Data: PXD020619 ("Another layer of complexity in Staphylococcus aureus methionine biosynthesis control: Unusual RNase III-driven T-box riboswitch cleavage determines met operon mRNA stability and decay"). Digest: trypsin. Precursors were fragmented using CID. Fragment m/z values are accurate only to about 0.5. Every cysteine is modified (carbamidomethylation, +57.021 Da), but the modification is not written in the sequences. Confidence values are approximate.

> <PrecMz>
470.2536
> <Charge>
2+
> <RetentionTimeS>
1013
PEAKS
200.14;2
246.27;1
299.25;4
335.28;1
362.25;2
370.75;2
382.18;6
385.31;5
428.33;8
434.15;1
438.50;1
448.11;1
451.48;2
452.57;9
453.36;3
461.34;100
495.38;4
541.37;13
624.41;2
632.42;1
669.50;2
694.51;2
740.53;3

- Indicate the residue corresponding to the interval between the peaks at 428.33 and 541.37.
  The observed gap, 113.04, agrees with the residue mass of leucine or isoleucine (L/I), 113.08.

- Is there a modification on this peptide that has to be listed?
  Yes, the peptide has a heavy SILAC label on K9.

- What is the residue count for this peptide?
  Its length is 9 residues.

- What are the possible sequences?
  QAAQIEGSK[Label:13C(6)15N(2)]
ID confidence: near certain, 99%

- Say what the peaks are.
  parent-H2O 2+ (461.34), y5 (541.37), y4 (428.33), b4-NH3 (382.18), y3 (299.25), b5-NH3 (495.38), y7 (740.53), y7 2+ (370.75)